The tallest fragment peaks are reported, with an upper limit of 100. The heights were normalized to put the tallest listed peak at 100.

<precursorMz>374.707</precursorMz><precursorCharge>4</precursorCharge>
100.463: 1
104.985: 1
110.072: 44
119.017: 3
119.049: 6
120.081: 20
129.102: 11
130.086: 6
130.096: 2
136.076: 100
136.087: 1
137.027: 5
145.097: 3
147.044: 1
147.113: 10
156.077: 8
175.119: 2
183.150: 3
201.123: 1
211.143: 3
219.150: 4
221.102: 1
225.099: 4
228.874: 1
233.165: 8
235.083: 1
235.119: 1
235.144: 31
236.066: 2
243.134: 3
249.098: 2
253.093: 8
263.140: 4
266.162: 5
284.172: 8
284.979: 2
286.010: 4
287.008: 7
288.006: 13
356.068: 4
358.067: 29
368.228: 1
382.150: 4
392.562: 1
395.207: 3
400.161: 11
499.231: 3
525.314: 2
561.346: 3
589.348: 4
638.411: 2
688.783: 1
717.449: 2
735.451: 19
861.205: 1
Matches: {"VYVFDHPLIQHK": "99%"}
Backbone bonds with an ion: 5 of 11
Source protein: Uracil phosphoribosyltransferase (upp, P39149)
Location: 4-15
Measured neutral mass: 1494.799 Da
Order taken from the database: V1-Y2, V3-H6, P7-L8, I9-Q10
Fragment ions: 110.072: imm. H, 120.081: imm. F, 129.102: y1-H2O, 130.086: y1-NH3, 136.076: imm. Y, 147.113: y1, 183.150: internal-PL-CO, 211.143: internal-PL, 225.099: internal-DH-CO, 235.119: internal-HP, 235.144: a2, 253.093: internal-DH, 263.140: b2, 266.162: y2-H2O, 284.172: y2, 368.228: y6++, 395.207: y3-NH3, 400.161: internal-FDH, 499.231: internal-VFDH, 525.314: y4, 589.348: internal-PLIQH, 735.451: y6

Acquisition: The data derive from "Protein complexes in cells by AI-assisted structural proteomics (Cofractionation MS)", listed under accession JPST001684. The sample was sourced from Bacillus subtilis subsp. subtilis str. 168. Recorded for this sample: strain: 168. Peptides were generated by digestion with trypsin. The instrument in this experiment was Q Exactive.